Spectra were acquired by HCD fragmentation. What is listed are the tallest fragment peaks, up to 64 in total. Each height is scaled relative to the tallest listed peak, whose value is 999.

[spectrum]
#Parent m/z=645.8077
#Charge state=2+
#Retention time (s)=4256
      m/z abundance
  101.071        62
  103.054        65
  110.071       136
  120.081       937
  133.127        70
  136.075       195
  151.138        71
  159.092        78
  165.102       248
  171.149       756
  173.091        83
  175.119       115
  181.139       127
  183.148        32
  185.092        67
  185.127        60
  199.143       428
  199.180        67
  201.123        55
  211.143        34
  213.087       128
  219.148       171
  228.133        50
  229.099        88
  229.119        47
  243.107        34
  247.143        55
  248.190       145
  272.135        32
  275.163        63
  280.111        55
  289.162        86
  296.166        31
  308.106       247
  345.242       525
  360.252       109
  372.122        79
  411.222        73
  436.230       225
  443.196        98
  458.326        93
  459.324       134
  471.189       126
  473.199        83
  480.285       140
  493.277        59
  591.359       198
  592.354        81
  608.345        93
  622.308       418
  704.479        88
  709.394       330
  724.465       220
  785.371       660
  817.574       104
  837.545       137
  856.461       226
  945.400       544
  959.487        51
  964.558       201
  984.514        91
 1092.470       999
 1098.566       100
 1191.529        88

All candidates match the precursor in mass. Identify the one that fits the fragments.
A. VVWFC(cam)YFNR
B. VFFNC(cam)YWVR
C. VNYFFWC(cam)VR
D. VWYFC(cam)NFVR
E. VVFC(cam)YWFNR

Option E: VVFC(cam)YWFNR. Matches (b and y ions) = 6 for A, 3 for B, 2 for C, 2 for D and 10 for E.

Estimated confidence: 99%
Peak annotations:
imm. F	120.081
imm. Y	136.075
imm. W	159.092
a2	171.149
y1	175.119
b2	199.143
internal VF-CO	219.148
internal VF	247.143
y2-NH3	272.135
internal FC(cam)-CO	280.111
y2	289.162
internal FC(cam)	308.106
y3	436.230
y6(2+)	473.199
y4	622.308
y5	785.371
y6	945.400
y7	1092.470
y8	1191.529